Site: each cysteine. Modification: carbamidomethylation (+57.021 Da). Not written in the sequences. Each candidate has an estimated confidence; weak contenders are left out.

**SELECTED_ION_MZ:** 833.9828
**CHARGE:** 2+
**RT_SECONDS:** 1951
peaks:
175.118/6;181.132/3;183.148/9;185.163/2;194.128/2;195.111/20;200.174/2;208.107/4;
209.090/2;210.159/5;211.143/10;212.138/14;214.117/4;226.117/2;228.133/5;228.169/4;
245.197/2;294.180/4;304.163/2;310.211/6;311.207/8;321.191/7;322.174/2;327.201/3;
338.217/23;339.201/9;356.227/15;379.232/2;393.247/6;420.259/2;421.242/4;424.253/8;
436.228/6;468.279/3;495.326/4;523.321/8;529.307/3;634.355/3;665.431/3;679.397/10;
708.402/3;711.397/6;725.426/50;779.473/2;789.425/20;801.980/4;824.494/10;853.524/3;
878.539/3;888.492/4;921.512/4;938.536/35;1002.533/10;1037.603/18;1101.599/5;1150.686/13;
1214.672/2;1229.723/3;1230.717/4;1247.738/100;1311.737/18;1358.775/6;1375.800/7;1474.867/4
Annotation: 175.118 y_1 | 200.174 a_2 | 210.159 b_2-H2O | 211.143 b_2-NH3 | 228.169 b_2 | 310.211 int(PLV) | 327.201 int(LVN) | 338.217 b_3-H2O | 339.201 b_3-NH3 | 356.227 b_3 | 424.253 int(PLVN) | 468.279 int(PVSLA) | 523.321 int(PLVNV) | 529.307 y_5-CH4SO | 665.431 b_6 | 711.397 y_13-H2O++ | 725.426 y_7-CH4SO | 779.473 b_7 | 789.425 y_7 | 801.980 p-CH4SO++ | 824.494 y_8-CH4SO | 878.539 b_8 | 888.492 y_8 | 938.536 y_9-CH4SO | 1002.533 y_9 | 1037.603 y_10-CH4SO | 1101.599 y_10 | 1150.686 y_11-CH4SO | 1247.738 y_12-CH4SO | 1311.737 y_12 | 1375.800 y_13-CH4SO | 1474.867 y_14-CH4SO
Possible peptides: {"KVQPLVNVPVSLAM[Oxidation]R": 0.99}
Molecular formula: C74H131N21O20S | Error: -5.4 ppm | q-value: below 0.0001 | Species: Flavobacterium johnsoniae | Measured neutral mass: 1665.951 Da | Order not fixed by the main ion series: K1-V2, P4-L5, P9-M14

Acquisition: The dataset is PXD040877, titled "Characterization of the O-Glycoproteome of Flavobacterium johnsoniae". Sampled organism(s): Flavobacterium johnsoniae UW101. The digest was prepared with trypsin. Recorded on Orbitrap Fusion Lumos.